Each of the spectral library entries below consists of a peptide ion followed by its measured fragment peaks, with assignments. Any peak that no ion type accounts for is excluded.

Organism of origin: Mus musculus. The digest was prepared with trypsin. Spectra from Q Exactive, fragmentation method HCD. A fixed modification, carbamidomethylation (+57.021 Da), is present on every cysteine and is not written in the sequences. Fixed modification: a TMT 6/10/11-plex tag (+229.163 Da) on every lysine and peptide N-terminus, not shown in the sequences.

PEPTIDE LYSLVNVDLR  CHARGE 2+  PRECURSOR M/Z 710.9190
[
* 112.087=28 "Imm-R-NH3"
* 136.075=49 "Imm-Y"
* 158.092=77 "y1-NH3"
* 175.119=315 "y1"
* 186.123=22 "int(VN-CO)"
* 201.123=45 "int(SL)"
* 214.118=49 "int(VN)"
* 229.118=22 "int(DL)"
* 230.170=510 "intact tag"
* 271.176=89 "y2-NH3"
* 288.203=999 "y2"
* 315.259=127 "a1"
* 329.145=17 "int(NVD)"
* 343.254=193 "b1"
* 386.203=23 "y3-NH3"
* 478.321=25 "a2"
* 506.317=83 "b2"
* 565.354=20 "a3"
* 575.338=27 "b3-H2O"
* 593.348=147 "b3"
* 678.438=48 "a4"
* 688.422=41 "b4-H2O"
* 706.433=186 "b4"
* 805.501=118 "b5"
* 915.525=50 "y8"
* 919.543=93 "b6"
* 1018.613=18 "b7"
* 1078.588=85 "y9"
* 1133.639=105 "b8"
]
Probability: 0.99

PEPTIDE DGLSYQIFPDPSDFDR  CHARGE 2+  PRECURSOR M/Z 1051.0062
[
* 101.071=38 "Imm-Q"
* 112.087=24 "Imm-R-NH3"
* 120.081=57 "Imm-F"
* 136.075=51 "Imm-Y"
* 158.092=39 "y1-NH3"
* 175.119=465 "y1"
* 185.092=29 "int(PS)"
* 213.086=22 "int(PD)"
* 230.170=235 "intact tag"
* 263.102=19 "int(DF)"
* 273.119=43 "y2-NH3"
* 290.146=29 "y2"
* 300.118=63 "int(DPS)"
* 345.196=141 "b1"
* 402.218=102 "b2"
* 420.187=19 "y3-NH3"
* 437.213=271 "y3"
* 447.185=22 "int(PSDF)"
* 487.307=108 "a3"
* 515.302=131 "b3"
* 535.214=19 "y4-NH3"
* 552.240=29 "y4"
* 562.214=51 "int(PSDFD)"
* 574.338=39 "a4"
* 584.323=33 "b4-H2O"
* 602.333=152 "b4"
* 718.314=71 "y6-H2O"
* 719.298=46 "y6-NH3"
* 736.325=999 "y6"
* 737.402=64 "a5"
* 747.386=37 "b5-H2O"
* 765.397=115 "b5"
* 865.460=80 "a6"
* 893.455=351 "b6"
* 948.404=38 "y8"
* 978.544=39 "a7"
* 1006.539=161 "b7"
* 1095.474=39 "y9"
* 1125.614=25 "a8"
* 1153.608=89 "b8"
* 1365.687=110 "b10"
* 1586.714=22 "y13"
* 1756.819=21 "y15"
]
Probability: 0.99

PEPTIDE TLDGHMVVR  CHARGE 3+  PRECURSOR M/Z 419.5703
[
* 104.053=42 "Imm-M"
* 110.071=999 "Imm-H"
* 112.087=26 "Imm-R-NH3"
* 158.092=55 "y1-NH3"
* 167.093=57 "int(GH-CO)"
* 171.149=42 "int(VV-CO)"
* 175.119=240 "y1"
* 195.087=70 "int(GH)"
* 199.144=23 "int(VV)"
* 203.121=45 "int(MV-CO)"
* 230.170=101 "intact tag"
* 231.116=64 "int(MV)"
* 257.160=116 "y2-NH3"
* 269.106=26 "int(HM)"
* 274.187=60 "y2"
* 303.222=45 "a1"
* 310.114=15 "int(DGH)"
* 321.181=76 "y5²⁺"
* 326.128=15 "int(GHM)"
* 331.217=164 "b1"
* 349.692=18 "y6²⁺"
* 356.229=15 "y3-NH3"
* 373.255=186 "y3"
* 377.208=53 "b5²⁺"
* 407.205=12 "y7²⁺"
* 416.306=33 "a2"
* 444.301=105 "b2"
* 487.269=17 "y4-NH3"
* 504.295=375 "y4"
* 559.328=133 "b3"
* 588.354=75 "a4"
* 616.349=249 "b4"
* 641.354=13 "y5"
* 698.375=22 "y6"
* 725.411=12 "a5"
* 753.406=17 "b5"
* 813.404=30 "y7"
]
Probability: 0.99